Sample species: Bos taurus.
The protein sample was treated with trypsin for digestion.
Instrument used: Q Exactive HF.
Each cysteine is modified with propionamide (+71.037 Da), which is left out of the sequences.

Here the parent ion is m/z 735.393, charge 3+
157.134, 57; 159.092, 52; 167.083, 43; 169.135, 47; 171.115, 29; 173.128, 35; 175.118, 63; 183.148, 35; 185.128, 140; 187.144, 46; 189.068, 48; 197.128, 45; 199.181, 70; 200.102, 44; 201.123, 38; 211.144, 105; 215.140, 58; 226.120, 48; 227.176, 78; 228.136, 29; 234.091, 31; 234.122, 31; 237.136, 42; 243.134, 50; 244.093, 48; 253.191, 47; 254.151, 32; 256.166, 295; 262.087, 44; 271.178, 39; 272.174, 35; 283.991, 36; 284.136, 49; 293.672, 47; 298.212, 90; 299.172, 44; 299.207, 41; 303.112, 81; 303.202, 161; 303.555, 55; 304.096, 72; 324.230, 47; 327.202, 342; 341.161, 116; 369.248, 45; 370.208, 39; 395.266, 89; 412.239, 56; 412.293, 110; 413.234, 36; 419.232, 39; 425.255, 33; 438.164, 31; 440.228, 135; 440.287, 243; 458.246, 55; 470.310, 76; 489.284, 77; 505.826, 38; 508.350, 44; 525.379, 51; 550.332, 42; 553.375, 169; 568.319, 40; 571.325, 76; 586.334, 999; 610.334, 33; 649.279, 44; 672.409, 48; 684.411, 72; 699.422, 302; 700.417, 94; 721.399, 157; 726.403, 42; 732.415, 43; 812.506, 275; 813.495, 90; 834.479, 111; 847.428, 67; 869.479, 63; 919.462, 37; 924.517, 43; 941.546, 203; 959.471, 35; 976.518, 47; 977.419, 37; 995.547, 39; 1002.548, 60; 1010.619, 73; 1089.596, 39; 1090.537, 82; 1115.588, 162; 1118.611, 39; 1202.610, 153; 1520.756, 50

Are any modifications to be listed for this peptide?
No modification to report.

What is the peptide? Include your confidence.
AALALLMGNFSCELLPWGVK
ID confidence: very high

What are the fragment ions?
internal AL-CO	157.134
immonium W	159.092
internal LP-CO	183.148
internal AL	185.128
internal MG	189.068
internal LL-CO	199.181
internal LP	211.144
internal EL-CO	215.140
internal LL	227.176
internal SC-CO	234.091
internal EL	243.134
b3	256.166
internal SC	262.087
y5++	293.672
internal LAL	298.212
a4	299.207
internal MGN	303.112
y3	303.202
internal CE	304.096
internal LLP	324.230
b4	327.202
internal PWG	341.161
internal ALAL	369.248
a5	412.293
internal PWGV	440.228
b5	440.287
y4	489.284
a6	525.379
b6	553.375
y5	586.334
b7	684.411
y6	699.422
y7	812.506
y8-NH3	924.517
y8	941.546
b10	1002.548
b11	1089.596
y9	1115.588
y10	1202.610
y13	1520.756

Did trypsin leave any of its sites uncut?
None.